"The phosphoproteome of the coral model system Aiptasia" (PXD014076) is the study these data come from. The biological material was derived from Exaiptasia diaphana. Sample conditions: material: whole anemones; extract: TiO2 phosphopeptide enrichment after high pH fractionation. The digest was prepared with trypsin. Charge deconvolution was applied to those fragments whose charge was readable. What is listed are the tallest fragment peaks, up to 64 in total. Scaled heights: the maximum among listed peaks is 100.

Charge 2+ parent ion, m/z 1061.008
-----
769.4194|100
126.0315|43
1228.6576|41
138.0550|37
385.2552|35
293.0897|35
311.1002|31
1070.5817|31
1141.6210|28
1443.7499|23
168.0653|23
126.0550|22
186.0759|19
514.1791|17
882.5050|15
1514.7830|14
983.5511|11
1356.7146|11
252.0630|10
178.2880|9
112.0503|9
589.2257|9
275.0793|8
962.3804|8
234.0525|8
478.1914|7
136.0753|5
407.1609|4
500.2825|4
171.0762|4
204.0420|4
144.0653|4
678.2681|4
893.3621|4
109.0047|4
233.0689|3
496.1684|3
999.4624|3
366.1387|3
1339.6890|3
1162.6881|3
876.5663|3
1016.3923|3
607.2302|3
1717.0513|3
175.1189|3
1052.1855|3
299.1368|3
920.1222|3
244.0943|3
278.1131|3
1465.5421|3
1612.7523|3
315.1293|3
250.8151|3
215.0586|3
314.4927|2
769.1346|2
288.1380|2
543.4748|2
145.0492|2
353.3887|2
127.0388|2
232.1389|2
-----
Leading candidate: EAYNEASQSASTLPATDPIR
Assignment confidence: very high, 99%
Modified residues: none
Calculated mass: 2120.0022 Da
Explained intensity: 51%
Bonds covered: 13 of 19
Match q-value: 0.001
From protein: 14-3-3 domain-containing protein (A0A913XGI1)
Position in protein: 151-170
Protein's organism: Exaiptasia diaphana
Measured neutral mass: 2120.001 Da
Order not shown by the fragments: E1-N4, P14-T16, P18-I19
Assigned peaks: 175.1189 is y1; 385.2552 is y3; 500.2825 is y4; 769.4194 is y7; 882.5050 is y8; 983.5511 is y9; 1070.5817 is y10; 1141.6210 is y11; 1228.6576 is y12; 1356.7146 is y13; 1443.7499 is y14; 1514.7830 is y15; 478.1914 is b4; 607.2302 is b5; 678.2681 is b6; 893.3621 is b8; 1339.6890 is y13-NH3; 589.2257 is b5-H2O; 962.3804 is b9-H2O; 244.0943 is internal NE; 278.1131 is internal YN; 315.1293 is internal NEA; 136.0753 is imm. Y